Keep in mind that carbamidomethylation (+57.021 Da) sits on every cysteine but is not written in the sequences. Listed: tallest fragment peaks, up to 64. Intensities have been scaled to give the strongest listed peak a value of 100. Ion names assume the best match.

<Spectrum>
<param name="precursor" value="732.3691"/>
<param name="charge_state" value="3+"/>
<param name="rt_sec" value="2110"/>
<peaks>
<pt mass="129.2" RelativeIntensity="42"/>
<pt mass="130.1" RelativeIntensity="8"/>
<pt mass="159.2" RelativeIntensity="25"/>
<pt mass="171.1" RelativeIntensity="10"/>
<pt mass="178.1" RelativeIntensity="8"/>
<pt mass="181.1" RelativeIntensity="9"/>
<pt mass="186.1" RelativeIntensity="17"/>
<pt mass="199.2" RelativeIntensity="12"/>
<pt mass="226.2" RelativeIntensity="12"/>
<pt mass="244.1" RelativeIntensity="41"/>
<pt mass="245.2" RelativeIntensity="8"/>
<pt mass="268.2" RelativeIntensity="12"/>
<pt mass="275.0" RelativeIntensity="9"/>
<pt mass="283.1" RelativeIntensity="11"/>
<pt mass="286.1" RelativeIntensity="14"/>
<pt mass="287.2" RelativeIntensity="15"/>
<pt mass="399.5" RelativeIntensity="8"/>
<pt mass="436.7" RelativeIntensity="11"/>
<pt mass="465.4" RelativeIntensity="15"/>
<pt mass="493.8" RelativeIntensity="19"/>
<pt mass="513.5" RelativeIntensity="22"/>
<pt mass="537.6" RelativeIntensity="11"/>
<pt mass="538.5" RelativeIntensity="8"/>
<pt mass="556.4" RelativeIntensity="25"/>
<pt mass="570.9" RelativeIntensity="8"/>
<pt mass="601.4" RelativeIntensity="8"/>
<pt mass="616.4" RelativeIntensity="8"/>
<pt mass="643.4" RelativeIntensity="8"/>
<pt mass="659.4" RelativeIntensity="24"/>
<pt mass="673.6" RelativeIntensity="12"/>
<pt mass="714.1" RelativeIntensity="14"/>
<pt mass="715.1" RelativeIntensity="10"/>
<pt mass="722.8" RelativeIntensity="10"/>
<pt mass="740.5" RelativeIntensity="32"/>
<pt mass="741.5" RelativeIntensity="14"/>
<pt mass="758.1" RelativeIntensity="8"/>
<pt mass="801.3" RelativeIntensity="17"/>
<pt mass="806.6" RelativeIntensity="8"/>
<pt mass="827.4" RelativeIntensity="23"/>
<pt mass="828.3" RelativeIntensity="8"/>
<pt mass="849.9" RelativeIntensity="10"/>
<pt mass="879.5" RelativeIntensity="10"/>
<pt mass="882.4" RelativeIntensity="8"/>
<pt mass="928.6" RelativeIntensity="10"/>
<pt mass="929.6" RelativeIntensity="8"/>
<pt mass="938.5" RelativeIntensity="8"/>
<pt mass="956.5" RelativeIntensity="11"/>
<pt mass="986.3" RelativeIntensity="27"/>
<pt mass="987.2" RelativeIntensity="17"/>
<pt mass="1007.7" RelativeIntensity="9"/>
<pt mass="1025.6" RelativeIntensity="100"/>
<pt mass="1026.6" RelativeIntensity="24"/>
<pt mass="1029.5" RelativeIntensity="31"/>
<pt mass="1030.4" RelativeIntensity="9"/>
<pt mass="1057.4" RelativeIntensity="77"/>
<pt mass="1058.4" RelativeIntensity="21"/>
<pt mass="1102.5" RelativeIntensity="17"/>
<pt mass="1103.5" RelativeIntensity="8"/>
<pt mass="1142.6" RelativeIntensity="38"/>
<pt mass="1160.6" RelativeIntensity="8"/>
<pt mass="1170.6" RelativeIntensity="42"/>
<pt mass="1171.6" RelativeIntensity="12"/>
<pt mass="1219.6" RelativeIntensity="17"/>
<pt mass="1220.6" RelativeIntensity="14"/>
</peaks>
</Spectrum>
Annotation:
* 275.0 = y3 +GAK
* 556.4 = y6 +PAL
* 643.4 = y7 +S
* 740.5 = y8 +P
* 827.4 = y9 +S
* 928.6 = y10 +T
* 1025.6 = y11 +P
* 513.5 = y11(2+)
* 616.4 = b5
* 801.3 = b8 +GGA
* 436.7 = b9(2+) +A
* 465.4 = b10(2+) +G
* 986.3 = b11 +G
* 493.8 = b11(2+)
* 1057.4 = b12 +A
* 1170.6 = b13 +L
* 129.2 = y1-H2O
* 741.5 = y8+i
* 828.3 = y9+i
* 987.2 = b11+i
* 1026.6 = y11+i
* 1058.4 = b12+i
* 1171.6 = b13+i
What it could be:
  [+42.0106]-AECGRGGAAGGALPTSPSPALGAK	99%
Mods: acetylation on the N-terminus
Chemical formula: C91H151N29O32S
Precursor mass error: +2.5 ppm
Cleavages seen: 13 of 23
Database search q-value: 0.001
Protein: Phosphoinositide phospholipase C (PLCL2, A0A8D1JR30)
Location: 2-25

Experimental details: Origin (species): Sus scrofa domesticus. Conditions of this sample: strain: Duroc; material: seminal plasma extracellular vesicles; method: nano-LC C18, Orbitrap Fusion Lumos, positive mode, data-dependent acquisition. Protease for the digest: trypsin. Fragmentation type: HCD. Fragment masses are of low resolution, good to about 0.5 m/z.